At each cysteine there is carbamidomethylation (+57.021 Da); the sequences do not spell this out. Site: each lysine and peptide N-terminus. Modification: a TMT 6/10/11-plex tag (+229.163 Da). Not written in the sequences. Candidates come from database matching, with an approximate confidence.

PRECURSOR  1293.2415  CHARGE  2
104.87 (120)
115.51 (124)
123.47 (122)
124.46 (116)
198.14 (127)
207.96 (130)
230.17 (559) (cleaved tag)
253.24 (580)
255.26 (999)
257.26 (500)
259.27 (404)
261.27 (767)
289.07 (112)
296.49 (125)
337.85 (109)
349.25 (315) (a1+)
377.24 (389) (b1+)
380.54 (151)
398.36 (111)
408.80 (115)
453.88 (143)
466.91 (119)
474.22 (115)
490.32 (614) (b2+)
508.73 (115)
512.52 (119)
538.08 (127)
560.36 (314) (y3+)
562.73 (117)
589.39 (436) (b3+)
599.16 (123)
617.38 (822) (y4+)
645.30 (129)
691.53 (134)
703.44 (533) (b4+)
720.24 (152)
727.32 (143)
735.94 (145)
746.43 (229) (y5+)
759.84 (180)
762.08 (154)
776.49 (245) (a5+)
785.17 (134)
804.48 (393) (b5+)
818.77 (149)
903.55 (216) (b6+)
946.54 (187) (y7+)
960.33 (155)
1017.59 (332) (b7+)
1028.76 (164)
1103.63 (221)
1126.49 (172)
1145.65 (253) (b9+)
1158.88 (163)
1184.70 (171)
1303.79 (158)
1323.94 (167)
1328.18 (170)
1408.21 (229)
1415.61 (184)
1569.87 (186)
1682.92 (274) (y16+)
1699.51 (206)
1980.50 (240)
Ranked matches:
#1 FLVNTVNAGPGALGVTVEGPSK (confidence 99%)
Precursor error: +2.1 ppm
Bonds covered: 12 of 21
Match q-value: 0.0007
From protein: Calponin-homology (CH) domain-containing protein (MGAL_10B092334B, A0A8B6CEG0)
Residues whose order the peaks leave open: A8-G9, P10-V15, T16-V17, P20-K22

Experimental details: The biological material was derived from Mytilus galloprovincialis. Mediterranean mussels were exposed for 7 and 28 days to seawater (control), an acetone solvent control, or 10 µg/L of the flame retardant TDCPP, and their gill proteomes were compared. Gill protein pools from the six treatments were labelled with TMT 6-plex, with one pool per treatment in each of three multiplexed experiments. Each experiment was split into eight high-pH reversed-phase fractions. Peptides were generated by digestion with trypsin. Instrument for these spectra: LTQ Orbitrap Elite.